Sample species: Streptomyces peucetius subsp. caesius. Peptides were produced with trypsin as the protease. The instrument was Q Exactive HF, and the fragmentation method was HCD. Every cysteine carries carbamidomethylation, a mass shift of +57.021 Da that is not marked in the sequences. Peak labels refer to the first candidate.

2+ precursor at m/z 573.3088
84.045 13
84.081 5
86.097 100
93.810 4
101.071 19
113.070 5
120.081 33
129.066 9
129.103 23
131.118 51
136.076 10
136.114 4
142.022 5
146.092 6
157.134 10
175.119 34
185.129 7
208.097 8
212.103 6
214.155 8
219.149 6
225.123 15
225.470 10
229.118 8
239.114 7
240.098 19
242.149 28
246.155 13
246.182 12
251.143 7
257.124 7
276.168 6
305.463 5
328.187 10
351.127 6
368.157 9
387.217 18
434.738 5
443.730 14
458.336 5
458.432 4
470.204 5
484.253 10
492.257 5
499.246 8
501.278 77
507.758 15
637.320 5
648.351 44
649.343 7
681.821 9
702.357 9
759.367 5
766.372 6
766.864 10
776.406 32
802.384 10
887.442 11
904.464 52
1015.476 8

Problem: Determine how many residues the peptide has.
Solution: Residues: 9.

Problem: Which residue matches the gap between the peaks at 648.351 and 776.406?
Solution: gap=128.055; residue=glutamine (Q); residue mass=128.059

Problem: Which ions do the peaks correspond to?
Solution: 175.119 = y1, 276.168 = y2, 501.278 = y4, 251.143 = y4++, 648.351 = y5, 776.406 = y6, 904.464 = y7, 242.149 = b2, 484.253 = y4-NH3, 887.442 = y7-NH3, 443.730 = y7-H2O++, 507.758 = y8-H2O++, 225.123 = b2-NH3, 214.155 = a2, 257.124 = internal-QQ, 84.045 = imm. Q-NH3, 86.097 = imm. L/I, 101.071 = imm. Q, 120.081 = imm. F

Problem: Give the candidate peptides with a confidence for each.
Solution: LQQQFPQTR
Confidence: 0.99